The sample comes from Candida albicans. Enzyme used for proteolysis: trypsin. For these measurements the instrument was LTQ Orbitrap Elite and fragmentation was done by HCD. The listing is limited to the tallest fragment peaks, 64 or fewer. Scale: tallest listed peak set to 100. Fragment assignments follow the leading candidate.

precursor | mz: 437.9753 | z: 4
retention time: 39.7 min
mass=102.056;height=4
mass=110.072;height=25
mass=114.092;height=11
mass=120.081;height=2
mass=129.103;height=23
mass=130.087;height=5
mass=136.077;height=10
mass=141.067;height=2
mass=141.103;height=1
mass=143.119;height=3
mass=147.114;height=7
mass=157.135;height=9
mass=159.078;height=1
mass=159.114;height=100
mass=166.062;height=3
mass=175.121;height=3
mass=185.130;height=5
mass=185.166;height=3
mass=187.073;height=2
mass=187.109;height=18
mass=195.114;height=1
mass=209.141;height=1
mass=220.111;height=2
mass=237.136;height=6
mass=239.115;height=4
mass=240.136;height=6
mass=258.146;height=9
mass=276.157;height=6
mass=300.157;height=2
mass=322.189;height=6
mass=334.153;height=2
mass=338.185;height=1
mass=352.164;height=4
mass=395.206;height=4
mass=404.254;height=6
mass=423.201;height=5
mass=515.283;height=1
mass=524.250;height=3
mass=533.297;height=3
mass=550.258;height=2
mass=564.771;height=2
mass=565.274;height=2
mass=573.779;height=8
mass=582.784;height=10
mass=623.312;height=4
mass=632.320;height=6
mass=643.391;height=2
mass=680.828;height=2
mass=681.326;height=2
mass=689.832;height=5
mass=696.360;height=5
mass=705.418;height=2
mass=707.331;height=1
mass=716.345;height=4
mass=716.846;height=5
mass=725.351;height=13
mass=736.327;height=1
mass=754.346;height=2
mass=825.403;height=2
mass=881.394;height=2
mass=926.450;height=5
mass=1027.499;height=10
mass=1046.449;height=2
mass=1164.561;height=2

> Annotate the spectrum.
* 147.114 = y1
* 276.157 = y2
* 404.254 = y3
* 533.297 = y4
* 696.360 = y5
* 825.403 = y6
* 926.450 = y7
* 1027.499 = y8
* 1164.561 = y9
* 582.784 = y9^2+
* 632.320 = y10^2+
* 689.832 = y11^2+
* 725.351 = y12^2+
* 187.109 = b2
* 129.103 = y1-18
* 130.087 = y1-17
* 258.146 = y2-18
* 515.283 = y4-18
* 573.779 = y9-18^2+
* 623.312 = y10-18^2+
* 680.828 = y11-18^2+
* 716.345 = y12-18^2+
* 159.114 = a2
* 157.135 = internal-IA-28
* 159.078 = internal-AD-28
* 185.130 = internal-IA
* 187.073 = internal-AD
* 209.141 = internal-VH-28
* 237.136 = internal-VH
* 239.115 = internal-HT
* 300.157 = internal-IAD
* 338.185 = internal-VHT
* 352.164 = internal-DVH
* 423.201 = internal-ADVH
* 550.258 = internal-EYEK
* 102.056 = immonium E
* 110.072 = immonium H
* 136.077 = immonium Y
* 681.326 = y11-18^2+ isotope
* 716.846 = y12-18^2+ isotope

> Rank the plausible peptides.
SVIADVHTTEYEKEK - 99%

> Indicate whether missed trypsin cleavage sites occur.
1 left uncut: after K13.

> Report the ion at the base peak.
m/z 159.114 is labelled a2, which refers to the first 2 residues (SV), charge 1+, minus CO.